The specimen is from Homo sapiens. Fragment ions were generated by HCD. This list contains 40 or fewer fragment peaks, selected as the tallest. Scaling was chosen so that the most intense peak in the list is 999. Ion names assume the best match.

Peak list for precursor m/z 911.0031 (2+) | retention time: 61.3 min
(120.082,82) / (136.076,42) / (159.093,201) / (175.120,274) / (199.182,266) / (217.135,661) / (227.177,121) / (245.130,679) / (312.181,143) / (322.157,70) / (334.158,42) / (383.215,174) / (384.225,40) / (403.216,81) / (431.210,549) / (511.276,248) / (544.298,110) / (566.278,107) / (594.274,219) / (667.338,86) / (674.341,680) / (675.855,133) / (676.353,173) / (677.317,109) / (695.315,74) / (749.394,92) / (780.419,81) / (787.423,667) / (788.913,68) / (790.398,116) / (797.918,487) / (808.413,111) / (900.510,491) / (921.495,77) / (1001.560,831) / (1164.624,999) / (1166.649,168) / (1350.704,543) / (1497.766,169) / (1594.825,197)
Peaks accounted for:
175.12  y1
312.18  y2
383.22  y3
511.28  y4
674.34  y5
787.42  y6
900.51  y7
1001.56  y8
1164.62  y9
1350.70  y10
675.86  y10++
1497.77  y11
749.39  y11++
1594.83  y12
797.92  y12++
227.18  b2
921.50  b7
667.34  y10-NH3++
788.91  y12-H2O++
199.18  a2
217.14  int PF-CO
245.13  int PF
334.16  int FW
431.21  int PFW
544.30  int LPFW
594.27  int PFWY
808.41  int PFWYTL
120.08  Imm-F
136.08  Imm-Y
159.09  Imm-W
676.35  y10++ isotope
First choice: LLPFWYTLLYQAHR
Reliability: 99%
Runners-up: none close
Mods: none; Mass error: +7.8 ppm; Intensity explained: 92%; Source protein: Neutral alpha-glucosidase AB (GANAB, Q14697); Residues: 707-720; Protein's organism: Homo sapiens; Observed mass: 1819.992 Da